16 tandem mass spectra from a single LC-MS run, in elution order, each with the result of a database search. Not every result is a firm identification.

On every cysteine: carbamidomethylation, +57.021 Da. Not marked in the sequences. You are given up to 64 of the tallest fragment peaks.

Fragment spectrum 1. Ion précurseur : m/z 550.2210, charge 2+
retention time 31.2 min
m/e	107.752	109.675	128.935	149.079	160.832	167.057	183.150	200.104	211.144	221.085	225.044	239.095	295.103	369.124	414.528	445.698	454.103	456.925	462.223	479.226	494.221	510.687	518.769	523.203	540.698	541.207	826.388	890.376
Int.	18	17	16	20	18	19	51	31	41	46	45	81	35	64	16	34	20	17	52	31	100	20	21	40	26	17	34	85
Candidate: none found
Precursor neutral mass: 1098.427 Da

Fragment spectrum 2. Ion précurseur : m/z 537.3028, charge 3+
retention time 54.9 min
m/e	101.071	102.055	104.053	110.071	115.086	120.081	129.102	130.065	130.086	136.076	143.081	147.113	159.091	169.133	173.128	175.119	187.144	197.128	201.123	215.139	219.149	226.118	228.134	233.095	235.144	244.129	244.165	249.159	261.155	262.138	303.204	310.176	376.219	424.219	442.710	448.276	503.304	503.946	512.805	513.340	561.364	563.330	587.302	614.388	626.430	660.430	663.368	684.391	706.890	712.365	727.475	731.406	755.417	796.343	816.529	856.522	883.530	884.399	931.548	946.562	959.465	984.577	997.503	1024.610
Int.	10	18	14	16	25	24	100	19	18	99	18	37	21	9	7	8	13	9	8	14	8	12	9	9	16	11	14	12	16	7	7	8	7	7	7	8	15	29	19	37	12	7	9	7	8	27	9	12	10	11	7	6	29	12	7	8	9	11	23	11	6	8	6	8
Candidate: VPGDKQTGAEIPLGVK isolated at M+1, probability 0.90
Bonds covered: 8 of 15
Precursor neutral mass: 1608.887 Da (M+1 peak)
Assigned peaks: y1 at 147.113, y3 at 303.204, y5 at 513.340, y6 at 626.430, y9 at 883.530, y10 at 984.577, y14++ at 706.890, y15++ at 755.417, y15+++ at 503.946, b2 at 197.128, y1-H2O at 129.102, y1-NH3 at 130.086, a2 at 169.133, Imm-Q at 101.071, Imm-E at 102.055

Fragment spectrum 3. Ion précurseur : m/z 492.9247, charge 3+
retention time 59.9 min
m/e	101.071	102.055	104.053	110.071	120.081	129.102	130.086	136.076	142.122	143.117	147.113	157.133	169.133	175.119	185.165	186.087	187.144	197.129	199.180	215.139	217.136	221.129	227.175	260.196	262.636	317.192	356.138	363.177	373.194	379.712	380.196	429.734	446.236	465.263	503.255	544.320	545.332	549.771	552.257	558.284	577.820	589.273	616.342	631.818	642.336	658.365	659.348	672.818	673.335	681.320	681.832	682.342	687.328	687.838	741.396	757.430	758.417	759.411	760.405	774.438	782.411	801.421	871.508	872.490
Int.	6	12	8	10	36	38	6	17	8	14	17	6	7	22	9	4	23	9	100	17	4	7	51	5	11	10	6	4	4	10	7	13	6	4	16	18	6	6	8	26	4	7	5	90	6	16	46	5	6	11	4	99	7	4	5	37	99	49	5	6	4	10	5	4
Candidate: ITFQEIRPEGMR, probability 0.99
Bonds covered: 8 of 11
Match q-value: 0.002
Precursor neutral mass: 1475.752 Da
Assigned peaks: y1 at 175.119, y3 at 363.177, y5 at 589.273, y6++ at 373.194, y7++ at 429.734, y9++ at 558.284, y10++ at 631.818, y11++ at 682.342, b2 at 215.139, y9-NH3++ at 549.771, y11-H2O++ at 673.335, b2-H2O at 197.129, a2 at 187.144, Imm-Q at 101.071, Imm-E at 102.055, Imm-M at 104.053, Imm-F at 120.081
Probable second peptide in the scan: AM[Oxidation]HPVLEELKGQIGEAAR (4+), giving y3 at 317.192, b3 at 356.138, y4 at 446.236, y5 at 503.255, b5 at 552.257, y6 at 616.342, y8 at 801.421

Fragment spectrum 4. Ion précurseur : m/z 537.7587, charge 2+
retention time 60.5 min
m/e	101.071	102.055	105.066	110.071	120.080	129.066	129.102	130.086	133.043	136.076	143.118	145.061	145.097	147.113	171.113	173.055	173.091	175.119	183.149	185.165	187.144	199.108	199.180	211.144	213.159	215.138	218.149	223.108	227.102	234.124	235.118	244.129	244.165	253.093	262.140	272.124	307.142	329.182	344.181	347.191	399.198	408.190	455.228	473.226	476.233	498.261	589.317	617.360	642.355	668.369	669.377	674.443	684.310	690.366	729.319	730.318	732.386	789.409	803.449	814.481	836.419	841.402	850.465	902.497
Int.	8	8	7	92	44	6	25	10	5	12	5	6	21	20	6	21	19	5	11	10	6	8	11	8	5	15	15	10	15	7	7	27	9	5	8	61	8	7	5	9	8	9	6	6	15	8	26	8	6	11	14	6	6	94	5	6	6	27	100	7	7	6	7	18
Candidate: not identified
Precursor neutral mass: 1073.503 Da

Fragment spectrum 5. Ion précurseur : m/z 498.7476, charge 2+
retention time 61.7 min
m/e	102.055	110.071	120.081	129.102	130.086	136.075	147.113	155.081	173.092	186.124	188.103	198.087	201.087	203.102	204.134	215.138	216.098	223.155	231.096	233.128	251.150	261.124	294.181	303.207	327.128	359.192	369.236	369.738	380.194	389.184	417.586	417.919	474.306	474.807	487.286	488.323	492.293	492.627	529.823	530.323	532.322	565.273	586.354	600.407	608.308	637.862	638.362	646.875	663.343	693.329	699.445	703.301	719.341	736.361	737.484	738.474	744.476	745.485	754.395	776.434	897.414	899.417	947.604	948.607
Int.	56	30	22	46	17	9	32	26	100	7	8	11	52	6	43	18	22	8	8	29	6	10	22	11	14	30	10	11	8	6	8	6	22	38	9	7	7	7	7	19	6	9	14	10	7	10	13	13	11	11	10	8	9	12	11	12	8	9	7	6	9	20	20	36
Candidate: not identified
Precursor neutral mass: 995.481 Da
A peptide near this m/z would explain some peaks: EIHITSLLVKPDK (3+), giving y1 at 147.113, y3 at 359.192, b3 at 380.194, y4 at 487.286, y5 at 586.354, y6 at 699.445

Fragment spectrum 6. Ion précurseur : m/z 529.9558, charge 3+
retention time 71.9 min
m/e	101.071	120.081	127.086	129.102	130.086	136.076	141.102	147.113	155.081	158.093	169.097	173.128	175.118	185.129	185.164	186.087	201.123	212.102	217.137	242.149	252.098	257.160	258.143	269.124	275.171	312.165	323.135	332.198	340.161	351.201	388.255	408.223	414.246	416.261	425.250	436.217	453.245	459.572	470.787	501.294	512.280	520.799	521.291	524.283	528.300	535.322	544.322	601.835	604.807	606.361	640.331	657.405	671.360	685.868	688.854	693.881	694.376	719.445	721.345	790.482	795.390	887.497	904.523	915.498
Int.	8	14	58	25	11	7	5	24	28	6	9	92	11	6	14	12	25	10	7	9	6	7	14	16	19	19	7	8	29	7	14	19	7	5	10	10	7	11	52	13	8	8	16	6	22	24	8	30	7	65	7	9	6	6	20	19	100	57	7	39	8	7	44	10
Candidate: unknown
Precursor neutral mass: 1586.846 Da
A peptide near this m/z would explain some peaks: GPNALAFLQK (2+), giving y1 at 147.113, b2 at 155.081, b3 at 269.124, y2 at 275.171, b4 at 340.161, y3 at 388.255, b5 at 453.245, b6 at 524.283, y4 at 535.322, y5 at 606.361, y6 at 719.445, y7 at 790.482, y8 at 904.523

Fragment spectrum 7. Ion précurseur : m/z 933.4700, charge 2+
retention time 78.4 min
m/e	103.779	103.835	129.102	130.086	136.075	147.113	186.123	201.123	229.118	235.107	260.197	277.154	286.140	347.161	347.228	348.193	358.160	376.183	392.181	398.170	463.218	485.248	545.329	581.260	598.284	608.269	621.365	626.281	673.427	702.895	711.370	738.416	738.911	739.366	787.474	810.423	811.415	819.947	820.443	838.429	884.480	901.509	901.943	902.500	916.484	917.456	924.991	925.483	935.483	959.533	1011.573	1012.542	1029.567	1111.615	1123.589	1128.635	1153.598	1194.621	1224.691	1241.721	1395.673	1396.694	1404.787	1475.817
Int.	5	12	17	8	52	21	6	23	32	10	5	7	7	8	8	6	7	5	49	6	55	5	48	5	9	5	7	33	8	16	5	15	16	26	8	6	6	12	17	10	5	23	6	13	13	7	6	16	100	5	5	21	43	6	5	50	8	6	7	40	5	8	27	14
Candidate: not identified
Precursor neutral mass: 1864.925 Da

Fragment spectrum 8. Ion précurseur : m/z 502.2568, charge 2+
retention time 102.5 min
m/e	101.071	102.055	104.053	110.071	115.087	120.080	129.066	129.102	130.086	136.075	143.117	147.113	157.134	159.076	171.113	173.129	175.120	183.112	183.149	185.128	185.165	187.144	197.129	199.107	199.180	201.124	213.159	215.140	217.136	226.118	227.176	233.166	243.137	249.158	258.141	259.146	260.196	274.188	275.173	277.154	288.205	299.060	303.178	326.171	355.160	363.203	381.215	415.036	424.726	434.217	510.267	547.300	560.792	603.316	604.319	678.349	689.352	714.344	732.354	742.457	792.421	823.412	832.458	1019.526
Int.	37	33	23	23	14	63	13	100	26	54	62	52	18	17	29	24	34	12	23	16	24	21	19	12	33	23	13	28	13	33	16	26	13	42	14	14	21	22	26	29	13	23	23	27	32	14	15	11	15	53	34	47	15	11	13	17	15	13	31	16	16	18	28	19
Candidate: [Gln->pyro-Glu]-QLTMLMGAR, probability 0.70
Precursor neutral mass: 1002.499 Da
Assigned peaks: y1 at 175.120, y3 at 303.178, y4 at 434.217, y5 at 547.300, y6 at 678.349, b3 at 326.171, a2 at 197.129, Imm-Q at 101.071, Imm-M at 104.053

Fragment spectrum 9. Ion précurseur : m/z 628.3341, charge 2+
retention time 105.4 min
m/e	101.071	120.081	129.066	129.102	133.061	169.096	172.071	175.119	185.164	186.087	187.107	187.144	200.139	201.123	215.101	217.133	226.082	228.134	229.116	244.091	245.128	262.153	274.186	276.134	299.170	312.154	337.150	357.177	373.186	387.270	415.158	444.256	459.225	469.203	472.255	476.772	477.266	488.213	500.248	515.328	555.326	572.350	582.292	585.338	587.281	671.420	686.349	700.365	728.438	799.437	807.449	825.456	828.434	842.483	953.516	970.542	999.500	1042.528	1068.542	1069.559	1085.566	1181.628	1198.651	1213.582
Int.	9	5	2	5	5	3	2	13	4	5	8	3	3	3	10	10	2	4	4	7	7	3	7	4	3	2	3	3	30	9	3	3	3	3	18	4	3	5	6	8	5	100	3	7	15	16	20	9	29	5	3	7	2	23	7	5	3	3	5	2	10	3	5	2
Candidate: unassigned
Precursor neutral mass: 1254.654 Da
A peptide near this m/z would explain some peaks: VDPFQVLDQNGVGQLVR (3+), giving y1 at 175.119, b2 at 215.101, y2 at 274.186, b3 at 312.154, y3 at 387.270, b4 at 459.225, y4 at 515.328, y5 at 572.350, b5 at 587.281, y6 at 671.420, b6 at 686.349, y7 at 728.438, b7 at 799.437, y8 at 842.483, y9 at 970.542, y10 at 1085.566, y11 at 1198.651, b11 at 1213.582

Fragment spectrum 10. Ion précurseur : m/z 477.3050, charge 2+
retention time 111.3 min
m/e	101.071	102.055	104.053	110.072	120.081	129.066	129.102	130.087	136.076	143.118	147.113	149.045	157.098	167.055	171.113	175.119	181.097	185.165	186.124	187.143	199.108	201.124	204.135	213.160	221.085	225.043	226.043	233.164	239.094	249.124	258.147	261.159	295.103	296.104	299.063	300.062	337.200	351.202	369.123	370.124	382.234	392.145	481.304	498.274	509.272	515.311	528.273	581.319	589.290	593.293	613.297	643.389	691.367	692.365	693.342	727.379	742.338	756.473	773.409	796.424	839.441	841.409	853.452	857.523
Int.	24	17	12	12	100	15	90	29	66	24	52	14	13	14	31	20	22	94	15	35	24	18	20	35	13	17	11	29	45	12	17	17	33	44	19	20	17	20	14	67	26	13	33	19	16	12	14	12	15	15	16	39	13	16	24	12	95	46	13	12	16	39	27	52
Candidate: unknown
Precursor neutral mass: 952.595 Da
A peptide near this m/z would explain some peaks: LVEDFFGK (2+), giving y1 at 147.113, y2 at 204.135, b2 at 213.160, y3 at 351.202, y4 at 498.274, y5 at 613.297, y6 at 742.338, y7 at 841.409

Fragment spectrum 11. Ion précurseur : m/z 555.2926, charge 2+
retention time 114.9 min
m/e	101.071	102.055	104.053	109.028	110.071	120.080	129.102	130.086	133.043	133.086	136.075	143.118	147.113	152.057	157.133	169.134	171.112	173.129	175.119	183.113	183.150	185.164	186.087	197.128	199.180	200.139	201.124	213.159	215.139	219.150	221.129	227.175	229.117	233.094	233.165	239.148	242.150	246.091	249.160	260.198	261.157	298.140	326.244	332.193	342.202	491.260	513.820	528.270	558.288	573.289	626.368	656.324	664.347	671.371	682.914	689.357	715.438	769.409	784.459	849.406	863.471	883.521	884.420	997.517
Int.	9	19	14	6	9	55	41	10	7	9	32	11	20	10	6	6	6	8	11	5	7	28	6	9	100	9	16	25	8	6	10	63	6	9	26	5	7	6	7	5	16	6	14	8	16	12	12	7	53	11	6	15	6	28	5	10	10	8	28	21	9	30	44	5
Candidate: no confident match
Precursor neutral mass: 1108.571 Da
A peptide near this m/z would explain some peaks: LLVILPEANK (2+), giving y1 at 147.113, b2 at 227.175, y2 at 261.157, b3 at 326.244, y3 at 332.193, y5 at 558.288, y6 at 671.371, y7 at 784.459, y8 at 883.521

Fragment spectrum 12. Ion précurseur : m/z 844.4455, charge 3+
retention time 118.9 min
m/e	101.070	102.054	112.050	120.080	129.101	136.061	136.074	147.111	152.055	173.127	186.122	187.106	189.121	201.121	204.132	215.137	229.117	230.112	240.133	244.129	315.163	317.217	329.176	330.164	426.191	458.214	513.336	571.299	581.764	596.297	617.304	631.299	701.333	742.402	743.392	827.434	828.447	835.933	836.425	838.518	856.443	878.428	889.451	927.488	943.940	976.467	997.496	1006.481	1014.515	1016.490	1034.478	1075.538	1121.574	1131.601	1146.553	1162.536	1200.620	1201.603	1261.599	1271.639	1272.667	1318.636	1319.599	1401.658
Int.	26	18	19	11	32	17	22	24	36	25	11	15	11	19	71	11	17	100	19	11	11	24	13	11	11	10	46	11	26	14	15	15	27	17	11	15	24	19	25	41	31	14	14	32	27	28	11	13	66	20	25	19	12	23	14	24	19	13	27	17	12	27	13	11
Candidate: no peptide assigned
Precursor neutral mass: 2530.315 Da
A peptide near this m/z would explain some peaks: VGDNYDKIEQVASVSANNDPVIGK (3+), giving y1 at 147.111, y2 at 204.132, y3 at 317.217, y5 at 513.336, y9 at 927.488, y10 at 1014.515, b9 at 1034.478, b10 at 1162.536, y12 at 1200.620, b11 at 1261.599

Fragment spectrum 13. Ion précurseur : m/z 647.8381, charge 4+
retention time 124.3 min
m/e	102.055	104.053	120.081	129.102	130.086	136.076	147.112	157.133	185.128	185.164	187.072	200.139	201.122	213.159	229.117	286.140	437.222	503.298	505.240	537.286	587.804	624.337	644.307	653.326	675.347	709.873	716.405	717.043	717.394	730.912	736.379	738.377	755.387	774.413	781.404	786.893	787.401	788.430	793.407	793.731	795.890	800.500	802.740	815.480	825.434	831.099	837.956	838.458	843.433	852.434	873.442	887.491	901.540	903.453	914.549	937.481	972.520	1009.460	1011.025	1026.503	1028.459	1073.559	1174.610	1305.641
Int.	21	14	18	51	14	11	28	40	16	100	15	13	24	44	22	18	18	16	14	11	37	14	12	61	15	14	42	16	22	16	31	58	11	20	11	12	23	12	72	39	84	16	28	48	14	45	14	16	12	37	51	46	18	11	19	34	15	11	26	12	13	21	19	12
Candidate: unassigned
Precursor neutral mass: 2587.323 Da
A peptide near this m/z would explain some peaks: VLNDKFGILDGLMTTVHSTTATQK (4+), giving y1 at 147.112, b2 at 213.159, b6 at 717.394, y7 at 736.379, b7 at 774.413, y8 at 873.442, y10 at 1073.559, y11 at 1174.610, y12 at 1305.641

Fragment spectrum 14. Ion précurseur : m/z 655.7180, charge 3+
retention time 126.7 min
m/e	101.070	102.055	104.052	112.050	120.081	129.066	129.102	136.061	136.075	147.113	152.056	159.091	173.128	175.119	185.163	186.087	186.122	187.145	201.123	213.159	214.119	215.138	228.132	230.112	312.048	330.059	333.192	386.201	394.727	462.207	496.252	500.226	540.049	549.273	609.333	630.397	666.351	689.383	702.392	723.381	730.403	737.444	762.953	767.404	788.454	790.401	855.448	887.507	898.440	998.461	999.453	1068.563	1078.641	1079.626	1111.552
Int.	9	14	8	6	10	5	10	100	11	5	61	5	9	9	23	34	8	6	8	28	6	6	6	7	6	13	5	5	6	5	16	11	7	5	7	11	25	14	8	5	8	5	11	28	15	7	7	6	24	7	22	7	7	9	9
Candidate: GGLNVPKLEGLVVDELKGK, probability 0.90
Bonds covered: 6 of 18
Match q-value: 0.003
Precursor neutral mass: 1964.132 Da
Assigned peaks: y1 at 147.113, y6 at 689.383, y7 at 788.454, y7++ at 394.727, y8 at 887.507, y14++ at 762.953, b3 at 228.132, b11 at 1078.641, y1-H2O at 129.102, y2-H2O at 186.122, Imm-E at 102.055
Probable second peptide in the scan: GQVTELGAVNVMTGIYTGR (3+), giving y1 at 175.119, b2 at 186.087, b4 at 386.201, y4 at 496.252, y5 at 609.333, y7 at 767.404, y8 at 898.440, b11 at 1068.563, y10 at 1111.552

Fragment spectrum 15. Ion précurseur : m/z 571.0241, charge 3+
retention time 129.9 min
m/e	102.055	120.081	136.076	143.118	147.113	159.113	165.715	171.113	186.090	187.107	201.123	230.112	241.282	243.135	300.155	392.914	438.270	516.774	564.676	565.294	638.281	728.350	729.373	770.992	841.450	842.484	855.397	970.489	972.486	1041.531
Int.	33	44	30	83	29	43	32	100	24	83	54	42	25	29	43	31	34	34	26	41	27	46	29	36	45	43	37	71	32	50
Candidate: unidentified
Precursor neutral mass: 1710.050 Da
A peptide near this m/z would explain some peaks: VAELYAAFEK (2+), giving y1 at 147.113, b2 at 171.113, b3 at 300.155, y5 at 565.294, y7 at 841.450, y8 at 970.489, y9 at 1041.531

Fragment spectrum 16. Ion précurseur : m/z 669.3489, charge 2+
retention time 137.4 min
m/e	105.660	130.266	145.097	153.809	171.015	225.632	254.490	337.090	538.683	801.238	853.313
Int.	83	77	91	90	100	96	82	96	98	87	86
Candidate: unidentified
Precursor neutral mass: 1336.683 Da

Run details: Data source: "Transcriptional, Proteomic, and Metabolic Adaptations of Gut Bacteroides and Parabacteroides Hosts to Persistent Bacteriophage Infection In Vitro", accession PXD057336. The study asks how gut Bacteroides and Parabacteroides hosts adapt to persistent phage infection (crAss-like and other phages), allowing phage and host to coexist. Four phage-host pairs were serially co-cultured with phage, or without phage as controls, for 5 days in FAB medium, with 4 biological replicates each. Cell pellets and culture supernatants were collected at mid-log phase on day 5 for proteomics. Proteins were proteolysed with trypsin. Spectra from Orbitrap Exploris 480, fragmentation method HCD.